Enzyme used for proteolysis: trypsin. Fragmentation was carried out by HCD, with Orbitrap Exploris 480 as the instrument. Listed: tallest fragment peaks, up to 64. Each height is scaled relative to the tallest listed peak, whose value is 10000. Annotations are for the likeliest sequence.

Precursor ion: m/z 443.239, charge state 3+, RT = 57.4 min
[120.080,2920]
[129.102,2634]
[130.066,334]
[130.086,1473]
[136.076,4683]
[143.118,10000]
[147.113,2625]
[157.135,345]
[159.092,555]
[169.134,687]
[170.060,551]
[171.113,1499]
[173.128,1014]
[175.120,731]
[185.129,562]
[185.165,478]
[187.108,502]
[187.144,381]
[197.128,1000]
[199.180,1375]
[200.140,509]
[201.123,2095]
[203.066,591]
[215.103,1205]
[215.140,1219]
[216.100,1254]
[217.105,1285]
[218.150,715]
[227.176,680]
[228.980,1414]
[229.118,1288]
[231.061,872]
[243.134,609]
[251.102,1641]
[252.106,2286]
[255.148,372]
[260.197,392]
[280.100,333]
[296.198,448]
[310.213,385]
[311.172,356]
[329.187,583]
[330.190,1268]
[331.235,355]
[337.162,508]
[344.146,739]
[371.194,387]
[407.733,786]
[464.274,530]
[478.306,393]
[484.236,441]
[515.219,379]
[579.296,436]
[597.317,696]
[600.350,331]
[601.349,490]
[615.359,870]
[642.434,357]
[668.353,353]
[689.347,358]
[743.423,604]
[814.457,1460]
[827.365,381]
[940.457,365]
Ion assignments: 147.113 y1 +K; 218.150 y2 +A; 331.235 y3 +L; 478.306 y4 +F; 615.359 y5 +H; 743.423 y6 +Q; 814.457 y7 +A; 407.733 y7 2+; 464.274 y8 2+ +I; 579.296 y10 2+ +DD; 171.113 b2 +GI; 129.102 y1-H2O; 130.086 y1-NH3; 200.140 y2-H2O; 201.123 y2-NH3; 143.118 a2; 337.162 internal AQH; 344.146 internal IDD; 120.080 imm F
Plausible peptides:
1) GIDDIAQHFLAK (0.99)
Mods: none | Intensity explained: 46% | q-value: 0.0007 | Observed mass: 1326.695 Da | Order not shown by the fragments: G1-I2